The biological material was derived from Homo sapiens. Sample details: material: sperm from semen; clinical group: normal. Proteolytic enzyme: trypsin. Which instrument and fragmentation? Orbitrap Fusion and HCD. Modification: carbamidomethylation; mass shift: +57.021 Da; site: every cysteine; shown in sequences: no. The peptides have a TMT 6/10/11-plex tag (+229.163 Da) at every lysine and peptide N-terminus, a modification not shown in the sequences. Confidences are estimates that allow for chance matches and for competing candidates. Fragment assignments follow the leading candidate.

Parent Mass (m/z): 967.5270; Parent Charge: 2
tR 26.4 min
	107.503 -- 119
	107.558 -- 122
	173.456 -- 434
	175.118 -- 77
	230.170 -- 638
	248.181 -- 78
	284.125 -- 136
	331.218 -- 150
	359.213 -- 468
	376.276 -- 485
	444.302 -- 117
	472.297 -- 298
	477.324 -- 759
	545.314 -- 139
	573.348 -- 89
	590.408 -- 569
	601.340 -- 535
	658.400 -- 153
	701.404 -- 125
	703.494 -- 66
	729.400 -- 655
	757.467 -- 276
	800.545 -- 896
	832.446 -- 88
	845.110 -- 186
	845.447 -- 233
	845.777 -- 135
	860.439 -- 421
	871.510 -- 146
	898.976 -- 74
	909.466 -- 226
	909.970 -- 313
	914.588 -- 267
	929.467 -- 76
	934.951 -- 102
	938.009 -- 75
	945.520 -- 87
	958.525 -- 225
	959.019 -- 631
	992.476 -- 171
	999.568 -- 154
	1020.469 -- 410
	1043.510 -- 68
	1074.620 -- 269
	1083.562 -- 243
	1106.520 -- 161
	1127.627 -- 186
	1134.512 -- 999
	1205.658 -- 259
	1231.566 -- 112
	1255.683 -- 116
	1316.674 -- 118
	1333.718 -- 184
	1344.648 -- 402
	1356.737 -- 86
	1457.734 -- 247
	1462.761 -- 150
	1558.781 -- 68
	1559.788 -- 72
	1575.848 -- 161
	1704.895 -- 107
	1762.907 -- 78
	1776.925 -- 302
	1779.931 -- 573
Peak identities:
| m/z | ion |
|---|---|
| 1134.512 | b7 |
| 800.545 | y5 |
| 477.324 | y2 |
| 729.400 | b4 |
| 230.170 | intact tag |
| 959.019 | p-NH3²⁺ |
| 590.408 | y3 |
| 601.340 | b3 |
| 376.276 | y1 |
| 359.213 | b1 |
| 860.439 | b5 |
| 1020.469 | b6 |
| 1344.648 | b9 |
| 472.297 | b2 |
| 1074.620 | y7 |
| 914.588 | y6 |
| 1205.658 | y8 |
| 1457.734 | b10 |
| 958.525 | p-H2O²⁺ |
| 1333.718 | y9 |
| 992.476 | a6 |
| 1575.848 | y11 |
| 1106.520 | a7 |
| 1462.761 | y10 |
| 331.218 | a1 |
| 701.404 | a4 |
| 444.302 | a2 |
| 1231.566 | b8 |
| 573.348 | a3 |
| 832.446 | a5 |
| 1559.788 | b11 13C |
| 1558.781 | b11 |
| 703.494 | y4 |
Potential peptides:
#1 ELEQMCNPIITK	0.99
PTMs: only the fixed ones; Theoretical neutral mass: 1933.0419 Da; Precursor mass error: -1.2 ppm; Share of listed intensity explained: 68%; Cleavages seen: 11 of 11; From protein: Heat shock 70 kDa protein 1-like (HSPA1L, P34931); Position in protein: 600-611; Neutral mass: 1933.039 Da; Residues the ladder does not order: none